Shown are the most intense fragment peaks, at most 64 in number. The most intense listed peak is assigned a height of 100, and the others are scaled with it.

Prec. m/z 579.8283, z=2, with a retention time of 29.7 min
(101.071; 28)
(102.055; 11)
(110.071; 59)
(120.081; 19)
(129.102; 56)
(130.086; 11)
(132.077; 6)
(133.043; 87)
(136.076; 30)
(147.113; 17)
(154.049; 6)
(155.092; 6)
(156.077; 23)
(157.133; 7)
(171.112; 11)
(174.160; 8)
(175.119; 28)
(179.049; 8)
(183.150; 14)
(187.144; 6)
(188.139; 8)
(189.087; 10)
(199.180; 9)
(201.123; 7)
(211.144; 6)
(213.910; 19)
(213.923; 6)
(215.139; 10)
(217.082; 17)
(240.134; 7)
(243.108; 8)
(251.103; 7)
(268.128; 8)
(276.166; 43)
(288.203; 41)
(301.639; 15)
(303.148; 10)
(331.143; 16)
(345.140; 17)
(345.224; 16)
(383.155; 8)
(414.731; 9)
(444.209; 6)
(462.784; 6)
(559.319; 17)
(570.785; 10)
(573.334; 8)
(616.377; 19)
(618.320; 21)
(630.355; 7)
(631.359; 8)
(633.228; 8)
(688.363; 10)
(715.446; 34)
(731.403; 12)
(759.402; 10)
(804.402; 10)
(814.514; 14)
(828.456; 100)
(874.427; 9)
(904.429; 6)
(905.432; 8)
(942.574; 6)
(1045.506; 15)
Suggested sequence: SEQVVSIQIR
Estimated probability: 99%
Other contenders: n/a
Mods: none
Mass error: +1.4 ppm
Explained intensity: 22%
Bonds covered: 6 of 9
From protein: EF-hand domain-containing protein (XELAEV_18030306mg, A0A974CT52)
Taxon: Xenopus laevis
Observed mass: 1157.642 Da
Residues the ladder does not order: S1-E2, S6-Q8
Fragment annotation:
(101.071; 28) [imm(Q)]
(102.055; 11) [imm(E)]
(110.071; 59) [none]
(120.081; 19) [none]
(129.102; 56) [none]
(130.086; 11) [none]
(132.077; 6) [none]
(133.043; 87) [none]
(136.076; 30) [none]
(147.113; 17) [none]
(154.049; 6) [none]
(155.092; 6) [none]
(156.077; 23) [none]
(157.133; 7) [none]
(171.112; 11) [none]
(174.160; 8) [none]
(175.119; 28) [y1]
(179.049; 8) [none]
(183.150; 14) [none]
(187.144; 6) [none]
(188.139; 8) [none]
(189.087; 10) [a2]
(199.180; 9) [none]
(201.123; 7) [none]
(211.144; 6) [none]
(213.910; 19) [none]
(213.923; 6) [none]
(215.139; 10) [none]
(217.082; 17) [b2]
(240.134; 7) [none]
(243.108; 8) [none]
(251.103; 7) [none]
(268.128; 8) [none]
(276.166; 43) [none]
(288.203; 41) [y2]
(301.639; 15) [none]
(303.148; 10) [none]
(331.143; 16) [none]
(345.140; 17) [b3]
(345.224; 16) [none]
(383.155; 8) [none]
(414.731; 9) [none]
(444.209; 6) [b4]
(462.784; 6) [y8-H2O++]
(559.319; 17) [none]
(570.785; 10) [none]
(573.334; 8) [none]
(616.377; 19) [y5]
(618.320; 21) [none]
(630.355; 7) [none]
(631.359; 8) [none]
(633.228; 8) [none]
(688.363; 10) [none]
(715.446; 34) [y6]
(731.403; 12) [none]
(759.402; 10) [none]
(804.402; 10) [none]
(814.514; 14) [y7]
(828.456; 100) [none]
(874.427; 9) [none]
(904.429; 6) [none]
(905.432; 8) [none]
(942.574; 6) [y8]
(1045.506; 15) [none]

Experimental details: This sample is of Xenopus laevis origin. The sample: material: calvaria bone (frontoparietal); time: stage NF60 (metamorphic tadpole). Cleaved with trypsin. Instrument: Q Exactive HF-X (fragmentation by HCD).